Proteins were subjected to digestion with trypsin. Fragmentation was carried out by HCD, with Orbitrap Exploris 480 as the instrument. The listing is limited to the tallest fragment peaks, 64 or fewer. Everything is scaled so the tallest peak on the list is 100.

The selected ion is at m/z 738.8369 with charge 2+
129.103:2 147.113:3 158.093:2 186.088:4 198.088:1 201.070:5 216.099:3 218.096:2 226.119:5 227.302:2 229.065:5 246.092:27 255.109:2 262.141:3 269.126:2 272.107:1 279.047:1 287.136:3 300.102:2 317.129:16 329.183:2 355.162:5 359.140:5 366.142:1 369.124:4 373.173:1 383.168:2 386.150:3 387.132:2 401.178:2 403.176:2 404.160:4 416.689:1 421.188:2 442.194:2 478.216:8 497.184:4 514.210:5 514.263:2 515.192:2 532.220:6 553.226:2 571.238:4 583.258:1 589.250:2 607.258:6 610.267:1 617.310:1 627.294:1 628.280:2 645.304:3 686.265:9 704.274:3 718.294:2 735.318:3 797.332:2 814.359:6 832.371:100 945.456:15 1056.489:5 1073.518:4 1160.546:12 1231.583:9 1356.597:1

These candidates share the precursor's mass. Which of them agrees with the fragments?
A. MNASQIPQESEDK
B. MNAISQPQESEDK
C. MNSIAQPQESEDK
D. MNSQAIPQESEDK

Answer: A

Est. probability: 99%
Interpreted peaks:
ion	m/z
y1-H2O	129.103
y1	147.113
internal NA-CO	158.093
internal NA	186.088
internal SQ-H2O	198.088
internal SQ	216.099
a2	218.096
internal PQ	226.119
b2-NH3	229.065
b2	246.092
y2	262.141
internal ASQ-H2O	269.126
internal ASQ	287.136
b3-NH3	300.102
b3	317.129
internal SQI	329.183
internal PQE	355.162
y3-H2O	373.173
b4-H2O	386.150
b4-NH3	387.132
internal NASQ	401.178
b4	404.160
y7^2+	416.689
internal PQES	442.194
y4	478.216
b5-H2O	514.210
b5-NH3	515.192
b5	532.220
internal PQESE	571.238
y5-H2O	589.250
y5	607.258
a6	617.310
b6-H2O	627.294
b6-NH3	628.280
b6	645.304
internal PQESED	686.265
y6-NH3	718.294
y6	735.318
y7-H2O	814.359
y7	832.371
y8	945.456
y9-NH3	1056.489
y9	1073.518
y10	1160.546
y11	1231.583